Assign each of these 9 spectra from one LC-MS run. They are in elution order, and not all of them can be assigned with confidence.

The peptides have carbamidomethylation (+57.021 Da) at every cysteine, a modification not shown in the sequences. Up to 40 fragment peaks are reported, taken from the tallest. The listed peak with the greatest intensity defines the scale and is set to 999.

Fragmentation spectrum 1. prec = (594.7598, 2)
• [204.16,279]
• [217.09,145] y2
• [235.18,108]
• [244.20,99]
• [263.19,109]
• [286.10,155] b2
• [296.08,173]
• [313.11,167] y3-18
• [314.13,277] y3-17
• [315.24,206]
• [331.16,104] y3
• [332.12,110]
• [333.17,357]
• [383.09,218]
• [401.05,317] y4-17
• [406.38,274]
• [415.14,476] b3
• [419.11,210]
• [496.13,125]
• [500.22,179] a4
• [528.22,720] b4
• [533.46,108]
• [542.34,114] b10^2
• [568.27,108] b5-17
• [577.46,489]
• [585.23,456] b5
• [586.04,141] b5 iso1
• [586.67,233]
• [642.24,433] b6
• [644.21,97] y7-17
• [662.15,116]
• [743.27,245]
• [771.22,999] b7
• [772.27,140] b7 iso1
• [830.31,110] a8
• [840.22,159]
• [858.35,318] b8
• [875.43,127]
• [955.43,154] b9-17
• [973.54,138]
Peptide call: REEIGGESNE[Dehydrated]S
P(correct): 60%
Also possible: REEIGGES[Dehydrated]NES, probability 15%; REEIGGESNES[Dehydrated], probability 10%; another sequence or form, probability 15%
The doubt is over which residue is modified.
Protein match: Large ribosomal subunit protein uL16 (rplP, P14577); Neutral mass: 1187.505 Da

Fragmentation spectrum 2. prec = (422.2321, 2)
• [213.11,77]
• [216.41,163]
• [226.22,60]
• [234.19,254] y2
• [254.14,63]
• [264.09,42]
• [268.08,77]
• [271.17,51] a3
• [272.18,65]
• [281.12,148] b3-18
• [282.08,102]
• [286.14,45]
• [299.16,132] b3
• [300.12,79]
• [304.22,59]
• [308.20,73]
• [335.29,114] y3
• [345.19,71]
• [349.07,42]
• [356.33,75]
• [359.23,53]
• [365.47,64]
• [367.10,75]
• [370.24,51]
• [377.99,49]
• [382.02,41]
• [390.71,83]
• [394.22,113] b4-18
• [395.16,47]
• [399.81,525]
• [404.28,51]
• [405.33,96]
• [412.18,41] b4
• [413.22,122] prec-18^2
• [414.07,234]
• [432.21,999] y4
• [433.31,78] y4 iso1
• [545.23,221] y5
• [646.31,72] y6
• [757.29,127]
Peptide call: NT[Dehydrated]TIPTSK
P(correct): 65%
Also possible: NTT[Dehydrated]IPTSK, probability 20%
The doubt is over which residue is modified.
Protein match: Chaperone protein DnaK (dnaK, P17820); Neutral mass: 842.450 Da

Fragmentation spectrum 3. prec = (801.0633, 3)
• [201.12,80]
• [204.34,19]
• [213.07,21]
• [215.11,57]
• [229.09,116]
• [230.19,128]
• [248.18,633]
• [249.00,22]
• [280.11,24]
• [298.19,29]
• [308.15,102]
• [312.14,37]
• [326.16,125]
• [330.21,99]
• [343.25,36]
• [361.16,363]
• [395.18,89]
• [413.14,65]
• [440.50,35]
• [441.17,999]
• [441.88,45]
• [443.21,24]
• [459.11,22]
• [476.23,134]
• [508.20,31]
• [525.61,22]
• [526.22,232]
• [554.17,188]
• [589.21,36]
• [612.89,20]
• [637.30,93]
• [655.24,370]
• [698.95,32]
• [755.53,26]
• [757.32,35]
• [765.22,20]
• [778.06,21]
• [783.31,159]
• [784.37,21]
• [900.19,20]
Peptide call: not identified
Neutral mass: 2400.168 Da

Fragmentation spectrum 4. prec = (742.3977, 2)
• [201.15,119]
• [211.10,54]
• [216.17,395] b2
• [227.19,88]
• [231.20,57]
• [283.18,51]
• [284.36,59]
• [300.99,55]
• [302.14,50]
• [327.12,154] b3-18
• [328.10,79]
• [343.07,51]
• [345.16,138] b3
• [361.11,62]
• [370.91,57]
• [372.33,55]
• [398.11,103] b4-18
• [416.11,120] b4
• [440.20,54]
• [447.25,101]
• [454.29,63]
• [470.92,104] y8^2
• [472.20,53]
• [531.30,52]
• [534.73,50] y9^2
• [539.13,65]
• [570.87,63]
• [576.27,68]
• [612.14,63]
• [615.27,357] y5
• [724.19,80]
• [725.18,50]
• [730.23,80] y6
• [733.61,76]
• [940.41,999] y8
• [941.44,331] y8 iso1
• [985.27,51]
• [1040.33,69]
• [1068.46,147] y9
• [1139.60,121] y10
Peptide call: NTEAKPLDNVNIR
P(correct): 99%
Molecular formula: C62H106N20O22; Calculated monoisotopic mass: 1482.7791 Da; Protein match: Oligopeptide-binding protein OppA (oppA, P24141); Neutral mass: 1482.781 Da

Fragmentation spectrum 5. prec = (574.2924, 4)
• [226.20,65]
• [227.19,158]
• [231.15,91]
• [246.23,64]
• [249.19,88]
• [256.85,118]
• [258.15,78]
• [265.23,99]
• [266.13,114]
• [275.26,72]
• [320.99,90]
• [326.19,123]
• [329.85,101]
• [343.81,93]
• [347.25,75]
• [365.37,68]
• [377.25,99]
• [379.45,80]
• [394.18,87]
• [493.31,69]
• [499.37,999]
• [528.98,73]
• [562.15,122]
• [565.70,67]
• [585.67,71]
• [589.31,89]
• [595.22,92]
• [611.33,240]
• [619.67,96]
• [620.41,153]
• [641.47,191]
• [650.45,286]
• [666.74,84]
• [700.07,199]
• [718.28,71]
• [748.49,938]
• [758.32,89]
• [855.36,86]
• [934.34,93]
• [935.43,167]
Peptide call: no peptide assigned
Neutral mass: 2293.140 Da

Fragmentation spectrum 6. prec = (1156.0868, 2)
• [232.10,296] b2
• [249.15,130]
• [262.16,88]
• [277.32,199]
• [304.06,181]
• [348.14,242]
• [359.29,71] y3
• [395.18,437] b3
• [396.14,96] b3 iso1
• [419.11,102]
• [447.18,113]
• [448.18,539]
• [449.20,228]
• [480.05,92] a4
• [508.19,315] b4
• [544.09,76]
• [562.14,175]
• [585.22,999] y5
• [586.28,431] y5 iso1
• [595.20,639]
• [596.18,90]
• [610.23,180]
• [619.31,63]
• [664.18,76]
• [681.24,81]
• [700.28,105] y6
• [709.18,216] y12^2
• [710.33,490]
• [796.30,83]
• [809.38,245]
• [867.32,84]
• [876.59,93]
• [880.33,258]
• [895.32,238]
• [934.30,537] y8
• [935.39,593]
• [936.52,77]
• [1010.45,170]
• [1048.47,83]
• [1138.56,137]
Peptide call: ACYIINSAIEQIPHDPELAR as its M+1 isotope
P(correct): 90%
Molecular formula: C101H160N28O32S; Calculated monoisotopic mass: 2309.1474 Da; Protein match: Uncharacterized HTH-type transcriptional regulator YezE (yezE, Q7WY76); Neutral mass: 2310.159 Da (M+1 peak)

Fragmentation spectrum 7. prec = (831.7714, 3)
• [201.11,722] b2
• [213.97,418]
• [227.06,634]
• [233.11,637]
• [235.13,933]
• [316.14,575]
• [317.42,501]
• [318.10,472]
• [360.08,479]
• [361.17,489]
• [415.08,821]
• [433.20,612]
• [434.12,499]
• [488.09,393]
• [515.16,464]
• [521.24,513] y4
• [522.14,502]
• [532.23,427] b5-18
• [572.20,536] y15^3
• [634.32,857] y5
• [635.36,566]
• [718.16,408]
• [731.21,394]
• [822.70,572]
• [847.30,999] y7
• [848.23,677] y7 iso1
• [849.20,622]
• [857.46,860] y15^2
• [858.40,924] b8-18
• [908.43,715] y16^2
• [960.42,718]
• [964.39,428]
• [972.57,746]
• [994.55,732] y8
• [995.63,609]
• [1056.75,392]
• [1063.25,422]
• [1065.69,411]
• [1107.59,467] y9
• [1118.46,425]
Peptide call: EAYSVQTPHTAVTLFNVLSMKR as its M+1 isotope
P(correct): 70%
Also possible: EAYSVQ[Deamidated]TPHTAVTLFNVLSMKR, probability 15%; another sequence or form, probability 15%
The extra dalton could be deamidation or an isotope peak.
Protein match: Uncharacterized protein YqjN (yqjN, P54551); Neutral mass: 2492.292 Da (M+1 peak)

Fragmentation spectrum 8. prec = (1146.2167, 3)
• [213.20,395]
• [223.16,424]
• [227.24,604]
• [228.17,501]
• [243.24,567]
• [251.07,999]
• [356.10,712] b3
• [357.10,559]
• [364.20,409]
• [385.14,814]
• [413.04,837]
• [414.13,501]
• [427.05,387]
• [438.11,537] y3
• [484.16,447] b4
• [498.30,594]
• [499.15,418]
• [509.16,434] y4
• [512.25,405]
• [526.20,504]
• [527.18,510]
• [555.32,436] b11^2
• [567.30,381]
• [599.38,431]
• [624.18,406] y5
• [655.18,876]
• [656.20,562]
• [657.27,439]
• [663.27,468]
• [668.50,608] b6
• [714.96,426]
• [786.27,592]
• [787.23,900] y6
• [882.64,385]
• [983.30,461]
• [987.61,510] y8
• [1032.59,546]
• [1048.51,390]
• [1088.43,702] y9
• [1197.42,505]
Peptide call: IKNQIAPGTEGGFTTYWPTGEVTSIYDACMK as its M+1 isotope
P(correct): 90%
Molecular formula: C153H231N37O49S2; Calculated monoisotopic mass: 3434.6163 Da; Protein match: Aconitate hydratase A (citB, P09339); Neutral mass: 3435.628 Da (M+1 peak)

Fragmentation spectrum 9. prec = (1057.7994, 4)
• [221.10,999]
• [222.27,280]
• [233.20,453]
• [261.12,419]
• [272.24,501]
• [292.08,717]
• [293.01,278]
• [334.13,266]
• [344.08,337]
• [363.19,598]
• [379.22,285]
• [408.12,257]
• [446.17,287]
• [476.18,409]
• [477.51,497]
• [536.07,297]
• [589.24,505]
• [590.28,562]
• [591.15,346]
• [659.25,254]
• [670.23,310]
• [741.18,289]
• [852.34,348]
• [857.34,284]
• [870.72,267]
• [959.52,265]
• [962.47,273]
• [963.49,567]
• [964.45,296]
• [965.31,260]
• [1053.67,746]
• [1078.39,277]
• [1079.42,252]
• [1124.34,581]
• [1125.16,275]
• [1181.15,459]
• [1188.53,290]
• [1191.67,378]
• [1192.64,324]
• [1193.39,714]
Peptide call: no reliable match
Neutral mass: 4227.168 Da

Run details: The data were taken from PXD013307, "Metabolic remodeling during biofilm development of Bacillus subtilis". The biological material was derived from Bacillus subtilis subsp. subtilis NCIB 3610 = ATCC 6051 = DSM 10. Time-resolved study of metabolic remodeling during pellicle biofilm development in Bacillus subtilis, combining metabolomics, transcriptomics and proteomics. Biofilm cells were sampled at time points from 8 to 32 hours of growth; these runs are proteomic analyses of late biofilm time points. Conditions of this sample: strain: NCIB 3610; material: pellicle biofilm cells; time: 32 h. Digested with trypsin. The method of fragmentation was HCD. Fragment m/z values are accurate only to about 0.5.